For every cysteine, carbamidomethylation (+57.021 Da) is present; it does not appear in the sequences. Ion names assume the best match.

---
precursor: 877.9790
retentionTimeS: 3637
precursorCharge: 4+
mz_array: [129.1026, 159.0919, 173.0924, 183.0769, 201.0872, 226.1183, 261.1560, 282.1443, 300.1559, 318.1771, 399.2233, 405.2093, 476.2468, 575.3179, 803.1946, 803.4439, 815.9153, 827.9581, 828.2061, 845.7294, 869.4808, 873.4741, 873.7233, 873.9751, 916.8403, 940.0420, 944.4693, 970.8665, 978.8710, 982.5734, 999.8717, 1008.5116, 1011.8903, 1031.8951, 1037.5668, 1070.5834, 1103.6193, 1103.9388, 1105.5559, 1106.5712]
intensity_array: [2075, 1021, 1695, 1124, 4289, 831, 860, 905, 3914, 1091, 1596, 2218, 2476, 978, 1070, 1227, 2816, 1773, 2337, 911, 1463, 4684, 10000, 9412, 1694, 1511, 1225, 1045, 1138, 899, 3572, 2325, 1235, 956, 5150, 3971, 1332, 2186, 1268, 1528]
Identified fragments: y2 +NK at 261.1560, y3 +G at 318.1771, y4 +S at 405.2093, y5 +A at 476.2468, y6 +V at 575.3179, y14 2+ at 815.9153, y16 2+ +QE at 944.4693, y17 2+ +K at 1008.5116, y25 3+ at 970.8665, y26 3+ +S at 999.8717, y27 3+ +I at 1037.5668, y28 3+ +V at 1070.5834, y28 4+ at 803.1946, y29 3+ +V at 1103.6193, y29 4+ at 827.9581, b2 +EA at 201.0872, b3 +V at 300.1559, b4 +V at 399.2233, b17 2+ at 940.0420, b24 3+ at 916.8403, b25 3+ +W at 978.8710, b26 3+ +V at 1011.8903, y1-H2O at 129.1026, b2-H2O at 183.0769, b3-H2O at 282.1443, a2 at 173.0924, precursor-H2O 4+ at 873.4741, precursor-NH3 4+ at 873.7233, immonium W at 159.0919, y28 4+ isotope at 803.4439, y29 4+ isotope at 828.2061, precursor-NH3 4+ isotope at 873.9751
First choice: EAVVISGRKLAQQIKQEVRQEVEEWVASGNK - probable
PTMs: none | Molecular formula: C152H254N46O49 | Calculated monoisotopic mass: 3507.8798 Da | Error: +2.0 ppm | Protein's organism: Homo sapiens | Neutral mass: 3507.887 Da | Stretches of unproven order: E1-A2, G7-I14, Q16-E17, V18-E24, N30-K31

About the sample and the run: Taxonomy: Homo sapiens. Fragmentation type: HCD.